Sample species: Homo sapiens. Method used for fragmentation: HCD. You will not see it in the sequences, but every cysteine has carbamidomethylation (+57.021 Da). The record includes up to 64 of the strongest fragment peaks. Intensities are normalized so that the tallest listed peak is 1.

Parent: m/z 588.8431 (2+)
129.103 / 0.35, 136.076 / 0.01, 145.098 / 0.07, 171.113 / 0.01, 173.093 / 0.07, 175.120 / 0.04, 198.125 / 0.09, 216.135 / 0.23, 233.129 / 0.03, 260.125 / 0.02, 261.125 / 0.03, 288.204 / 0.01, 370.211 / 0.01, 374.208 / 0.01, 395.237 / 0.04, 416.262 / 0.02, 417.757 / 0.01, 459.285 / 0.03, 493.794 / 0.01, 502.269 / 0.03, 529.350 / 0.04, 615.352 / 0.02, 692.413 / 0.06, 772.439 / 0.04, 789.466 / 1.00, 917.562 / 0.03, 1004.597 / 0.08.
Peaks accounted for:
ion	m/z
y1 +R	175.120
y2 +L	288.204
y3 +Q	416.262
y4 +L	529.350
y5 +Y	692.413
y6 +P	789.466
y6^2+	395.237
y7 +K	917.562
y7^2+	459.285
y8 +S	1004.597
b2 +TA	173.093
b3 +S	260.125
y6-NH3	772.439
y8-H2O^2+	493.794
b4-H2O	370.211
a2	145.098
internal-SK-H2O	198.125
internal-SK	216.135
internal-PY-CO	233.129
internal-PY	261.125
internal-PYL	374.208
internal-PYLQ	502.269
internal-PYLQL	615.352
imm. Y	136.076
Top candidate: TASKPYLQLR
Match confidence: almost certain
Modified residues: none | Backbone bonds with an ion: 8 of 9 | Protein: TBC1 domain family member 25 (TBC1D25, Q3MII6) | Location: 112-121 | Organism: Homo sapiens | Stretches of unproven order: T1-A2